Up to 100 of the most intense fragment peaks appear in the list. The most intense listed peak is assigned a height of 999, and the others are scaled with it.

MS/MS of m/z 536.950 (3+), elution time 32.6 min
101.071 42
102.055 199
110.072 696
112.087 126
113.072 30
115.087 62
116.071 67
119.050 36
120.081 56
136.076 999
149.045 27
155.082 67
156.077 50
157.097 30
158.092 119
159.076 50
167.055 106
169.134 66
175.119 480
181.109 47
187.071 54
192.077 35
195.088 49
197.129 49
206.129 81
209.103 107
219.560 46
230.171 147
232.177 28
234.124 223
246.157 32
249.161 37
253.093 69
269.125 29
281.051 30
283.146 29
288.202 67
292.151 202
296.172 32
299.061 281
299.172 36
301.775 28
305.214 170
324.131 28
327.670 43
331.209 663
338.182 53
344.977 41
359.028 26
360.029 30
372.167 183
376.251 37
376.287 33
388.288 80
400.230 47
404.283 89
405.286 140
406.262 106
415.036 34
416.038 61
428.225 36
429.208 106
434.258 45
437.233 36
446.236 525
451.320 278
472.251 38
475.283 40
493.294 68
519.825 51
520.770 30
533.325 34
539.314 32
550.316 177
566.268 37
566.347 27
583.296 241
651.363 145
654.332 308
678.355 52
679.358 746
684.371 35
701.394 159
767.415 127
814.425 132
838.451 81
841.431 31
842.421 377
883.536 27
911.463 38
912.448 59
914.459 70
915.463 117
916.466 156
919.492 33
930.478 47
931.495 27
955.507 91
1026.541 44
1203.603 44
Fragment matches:
| m/z | ion |
|---|---|
| 175.119 | y1 +R |
| 331.209 | y3 +GV |
| 446.236 | y4 +N(deam) |
| 583.296 | y5 +H |
| 292.151 | y5++ |
| 654.332 | y6 +A |
| 327.670 | y6++ |
| 767.415 | y7 +L |
| 930.478 | y8 +Y |
| 406.262 | b1 +(tmtpro)-T |
| 493.294 | b2 +S |
| 550.316 | b3 +G |
| 679.358 | b4 +E |
| 842.421 | b5 +Y |
| 955.507 | b6 +L |
| 1026.541 | b7 +A |
| 158.092 | y1-NH3 |
| 428.225 | y4-H2O |
| 429.208 | y4-NH3 |
| 566.268 | y5-NH3 |
| 475.283 | b2-H2O |
| 651.363 | a4 |
| 814.425 | a5 |
| 157.097 | GV internal |
| 159.076 | GE-CO internal |
| 181.109 | AH-CO internal |
| 187.071 | GE internal |
| 209.103 | AH internal |
| 253.093 | HN(deam) internal |
| 324.131 | AHN(deam) internal |
| 102.055 | Imm-E |
| 110.072 | Imm-H |
| 112.087 | Imm-R-NH3 |
| 136.076 | Imm-Y |
| 305.214 | tag ion |
Candidate sequences:
1. (tmtpro)-TSGEYLAHN(deam)GVR: 99%
Calculated monoisotopic mass: 1607.8228 Da | Explained intensity: 64% | Bonds covered: 10 of 11 | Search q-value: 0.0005 | Precursor neutral mass: 1607.828 Da

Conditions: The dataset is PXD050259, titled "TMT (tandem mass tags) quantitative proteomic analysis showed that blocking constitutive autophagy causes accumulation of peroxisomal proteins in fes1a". The sample was sourced from Arabidopsis thaliana. Recorded for this sample: material: seedlings; medium: MS solid medium. Proteolysis was carried out with trypsin. Instrument used: Q Exactive HF. Fragmentation used: HCD.